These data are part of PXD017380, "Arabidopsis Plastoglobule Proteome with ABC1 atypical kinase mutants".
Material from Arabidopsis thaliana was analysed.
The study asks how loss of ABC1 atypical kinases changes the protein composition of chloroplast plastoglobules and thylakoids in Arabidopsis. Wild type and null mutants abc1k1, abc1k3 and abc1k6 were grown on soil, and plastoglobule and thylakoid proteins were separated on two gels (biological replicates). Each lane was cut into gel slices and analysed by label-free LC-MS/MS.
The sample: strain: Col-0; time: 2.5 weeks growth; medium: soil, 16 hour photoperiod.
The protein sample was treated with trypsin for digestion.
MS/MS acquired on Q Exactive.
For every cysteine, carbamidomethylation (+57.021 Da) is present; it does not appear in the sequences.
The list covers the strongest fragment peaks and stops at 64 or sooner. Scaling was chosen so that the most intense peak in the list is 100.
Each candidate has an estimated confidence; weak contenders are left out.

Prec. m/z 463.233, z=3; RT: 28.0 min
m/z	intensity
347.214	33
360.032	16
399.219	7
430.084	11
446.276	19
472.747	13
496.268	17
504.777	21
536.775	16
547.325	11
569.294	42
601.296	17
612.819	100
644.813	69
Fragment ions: y7(2+) 472.75; y8(2+) 536.78; y9-CH4SO(2+) 569.29; y9(2+) 601.30; y10(2+) 644.81
Putative peptide: VSEQFTAM[Oxidation]FRR
Confidence: 90%
Elemental formula: C60H94N18O18S | Share of listed intensity explained: 40% | Bonds covered: 4 of 10 | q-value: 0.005 | Neutral mass: 1386.677 Da